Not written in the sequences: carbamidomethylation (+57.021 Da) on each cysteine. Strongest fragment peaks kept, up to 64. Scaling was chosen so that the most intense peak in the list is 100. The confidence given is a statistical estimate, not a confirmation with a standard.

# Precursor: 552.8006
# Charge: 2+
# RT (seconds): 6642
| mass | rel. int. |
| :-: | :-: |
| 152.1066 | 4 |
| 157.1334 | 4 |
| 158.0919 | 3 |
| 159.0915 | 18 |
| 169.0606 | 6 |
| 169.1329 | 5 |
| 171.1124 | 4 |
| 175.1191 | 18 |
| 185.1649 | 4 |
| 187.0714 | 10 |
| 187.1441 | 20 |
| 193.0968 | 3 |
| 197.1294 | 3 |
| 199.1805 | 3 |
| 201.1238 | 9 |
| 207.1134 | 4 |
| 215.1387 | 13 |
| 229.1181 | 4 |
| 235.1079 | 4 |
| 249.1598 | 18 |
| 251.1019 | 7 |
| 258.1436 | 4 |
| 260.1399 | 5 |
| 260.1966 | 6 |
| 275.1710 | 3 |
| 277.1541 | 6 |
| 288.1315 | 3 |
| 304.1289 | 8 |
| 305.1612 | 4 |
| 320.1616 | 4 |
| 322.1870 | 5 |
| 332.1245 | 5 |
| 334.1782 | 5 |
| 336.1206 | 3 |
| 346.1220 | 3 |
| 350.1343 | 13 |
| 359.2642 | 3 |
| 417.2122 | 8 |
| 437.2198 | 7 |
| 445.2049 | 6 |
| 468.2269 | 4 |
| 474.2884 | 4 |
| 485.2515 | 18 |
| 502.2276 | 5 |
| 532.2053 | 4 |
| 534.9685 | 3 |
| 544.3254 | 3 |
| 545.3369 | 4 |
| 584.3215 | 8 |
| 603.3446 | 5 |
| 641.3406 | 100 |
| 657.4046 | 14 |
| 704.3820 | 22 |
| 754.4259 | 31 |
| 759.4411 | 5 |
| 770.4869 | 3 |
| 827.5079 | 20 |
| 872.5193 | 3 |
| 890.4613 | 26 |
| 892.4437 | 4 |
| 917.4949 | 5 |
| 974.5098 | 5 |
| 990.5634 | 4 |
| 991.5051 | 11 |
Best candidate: LTWTEDVLK
Certainty: 99%
Calculated monoisotopic mass: 1103.5863 Da
Intensity explained: 24%
Backbone bonds with an ion: 6 of 8
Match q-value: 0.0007
Protein: Transketolase (tkt, O67642)
Protein's organism: Aquifex aeolicus
Annotated peaks:
- imm. W, 159.0915
- a2, 187.1441
- b2-H2O, 197.1294
- b2, 215.1387
- y2, 260.1966
- int(TED), 346.1220
- y3, 359.2642
- y7-NH3++, 437.2198
- y4, 474.2884
- int(WTED), 532.2053
- y6, 704.3820
- y7, 890.4613
- y8, 991.5051
Apparently also in the isolation window: EGYIGVYFR [z=2] - y1 175.1191, b2 187.0714, y2 322.1870, b3 350.1343, y3 485.2515, y4 584.3215, y5 641.3406, y6 754.4259, y8 974.5098

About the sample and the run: Species of origin: Aquifex aeolicus. Conditions of this sample: strain: VF5; material: cells; medium: SME mineral medium with thiosulfate under H2/CO2; time: late exponential phase; extract: total protein extract (5% SDS), S-Trap digestion. Protein digestion was performed with trypsin. Instrument = Q Exactive; fragmentation = HCD.